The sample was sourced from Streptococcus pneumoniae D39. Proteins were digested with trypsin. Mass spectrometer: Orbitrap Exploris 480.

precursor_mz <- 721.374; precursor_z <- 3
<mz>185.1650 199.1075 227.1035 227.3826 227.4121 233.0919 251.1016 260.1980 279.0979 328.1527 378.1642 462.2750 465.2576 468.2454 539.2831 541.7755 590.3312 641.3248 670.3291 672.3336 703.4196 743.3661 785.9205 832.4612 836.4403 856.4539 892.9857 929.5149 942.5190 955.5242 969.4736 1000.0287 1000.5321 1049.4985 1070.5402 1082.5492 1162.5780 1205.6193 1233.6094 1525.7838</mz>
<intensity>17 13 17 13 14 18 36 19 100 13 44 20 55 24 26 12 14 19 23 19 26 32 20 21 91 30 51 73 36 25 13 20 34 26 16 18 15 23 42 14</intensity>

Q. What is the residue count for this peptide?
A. Its length is 19 residues.

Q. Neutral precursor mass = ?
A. Evaluating 3 × (m/z − 1.00728) gives 2161.100 Da.

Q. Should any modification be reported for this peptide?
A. No reportable modification.

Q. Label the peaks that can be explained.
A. y(2) +IK = 260.1980; y(4) +AM = 462.2750; y(5) +Q = 590.3312; y(6) +I = 703.4196; y(7) +E = 832.4612; y(8) +P = 929.5149; y(8)^2+ = 465.2576; y(14)^2+ = 785.9205; y(15)^2+ +T = 836.4403; y(16)^2+ +I = 892.9857; y(17)^2+ +V = 942.5190; y(18)^2+ +D = 1000.0287; b(2) +YD = 279.0979; b(3) +V = 378.1642; b(9) = 1049.4985; b(10) +L = 1162.5780; b(11) +A = 1233.6094; a(2) = 251.1016; a(11) = 1205.6193; int. PE-CO = 199.1075; int. PE = 227.1035; int. PEIQ = 468.2454; int. PEIQA = 539.2831; y(18)^2+ isotope = 1000.5321

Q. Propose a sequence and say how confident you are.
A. {"YDVITADRDLAPEIQAMIK": "secure"}

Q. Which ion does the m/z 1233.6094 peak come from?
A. Assignment for m/z 1233.6094: b(11), i.e. the first 11 residues (YDVITADRDLA), charge 1+.

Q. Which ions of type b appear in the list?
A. b2, b3, b9, b10 and b11.

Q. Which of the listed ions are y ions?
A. y2, y4, y5, y6, y7, y8, y14, y15, y16, y17 and y18.